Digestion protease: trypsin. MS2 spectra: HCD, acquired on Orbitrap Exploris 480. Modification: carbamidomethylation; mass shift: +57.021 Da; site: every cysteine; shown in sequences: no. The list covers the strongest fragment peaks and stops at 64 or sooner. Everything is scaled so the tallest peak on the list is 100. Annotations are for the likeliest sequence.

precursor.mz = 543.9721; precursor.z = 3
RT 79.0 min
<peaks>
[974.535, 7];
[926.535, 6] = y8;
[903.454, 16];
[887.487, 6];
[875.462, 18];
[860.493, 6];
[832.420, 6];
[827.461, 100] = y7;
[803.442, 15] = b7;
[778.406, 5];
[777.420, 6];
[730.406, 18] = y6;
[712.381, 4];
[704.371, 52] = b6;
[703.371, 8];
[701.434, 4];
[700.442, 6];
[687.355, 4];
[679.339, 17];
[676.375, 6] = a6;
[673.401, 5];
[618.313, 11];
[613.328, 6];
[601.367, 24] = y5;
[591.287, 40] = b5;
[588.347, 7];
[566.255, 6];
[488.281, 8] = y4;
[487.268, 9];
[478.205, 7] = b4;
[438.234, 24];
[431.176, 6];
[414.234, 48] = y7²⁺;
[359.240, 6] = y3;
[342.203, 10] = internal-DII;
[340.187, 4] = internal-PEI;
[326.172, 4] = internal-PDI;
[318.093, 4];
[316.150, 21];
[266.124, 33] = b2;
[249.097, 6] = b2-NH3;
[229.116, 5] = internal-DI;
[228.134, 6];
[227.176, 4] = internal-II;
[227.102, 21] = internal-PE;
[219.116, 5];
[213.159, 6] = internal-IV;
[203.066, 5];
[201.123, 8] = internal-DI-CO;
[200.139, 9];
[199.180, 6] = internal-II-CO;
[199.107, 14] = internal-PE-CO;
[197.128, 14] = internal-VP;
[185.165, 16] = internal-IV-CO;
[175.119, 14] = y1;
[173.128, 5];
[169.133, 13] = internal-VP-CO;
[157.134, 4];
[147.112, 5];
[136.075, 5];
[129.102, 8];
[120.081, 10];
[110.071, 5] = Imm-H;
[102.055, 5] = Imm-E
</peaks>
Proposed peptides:
1) HQPDIIVPEIEAIR 0.99
Chemical formula: C73H120N20O22
Precursor error: +3.6 ppm
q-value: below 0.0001
Observed mass: 1628.894 Da